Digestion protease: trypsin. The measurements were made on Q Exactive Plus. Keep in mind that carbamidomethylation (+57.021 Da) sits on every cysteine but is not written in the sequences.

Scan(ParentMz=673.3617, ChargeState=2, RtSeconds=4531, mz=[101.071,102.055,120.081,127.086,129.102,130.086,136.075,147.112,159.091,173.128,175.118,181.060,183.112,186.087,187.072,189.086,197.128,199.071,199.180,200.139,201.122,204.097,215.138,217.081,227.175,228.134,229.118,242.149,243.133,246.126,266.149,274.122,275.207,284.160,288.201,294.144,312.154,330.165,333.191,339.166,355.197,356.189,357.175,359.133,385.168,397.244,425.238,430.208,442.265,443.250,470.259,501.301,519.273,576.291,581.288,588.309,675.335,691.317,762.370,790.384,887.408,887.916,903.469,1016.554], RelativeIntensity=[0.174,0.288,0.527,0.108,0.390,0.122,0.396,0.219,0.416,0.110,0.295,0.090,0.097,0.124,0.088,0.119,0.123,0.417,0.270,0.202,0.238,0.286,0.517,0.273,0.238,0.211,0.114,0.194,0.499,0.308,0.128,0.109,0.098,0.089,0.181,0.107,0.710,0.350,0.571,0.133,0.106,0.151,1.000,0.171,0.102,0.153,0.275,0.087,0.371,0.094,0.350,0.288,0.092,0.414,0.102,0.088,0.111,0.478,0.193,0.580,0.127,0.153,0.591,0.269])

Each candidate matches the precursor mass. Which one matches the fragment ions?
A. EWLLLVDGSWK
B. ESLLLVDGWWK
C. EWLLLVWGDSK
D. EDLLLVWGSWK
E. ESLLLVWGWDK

Answer: B, ESLLLVDGWWK. Matched b and y ions per candidate: 2 for A, 11 for B, 1 for C, 2 for D and 8 for E.

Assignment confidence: 0.99
Ions assigned: 102.055 = a1; 129.102 = y1-18; 130.086 = y1-17; 147.112 = y1; 159.091 = imm(W); 189.086 = a2; 199.071 = b2-18; 217.081 = b2; 312.154 = b3-18; 330.165 = b3; 333.191 = y2; 359.133 = int. DGW; 425.238 = b4-18; 443.250 = b4; 519.273 = y3; 576.291 = y4; 691.317 = y5; 790.384 = y6; 903.469 = y7; 1016.554 = y8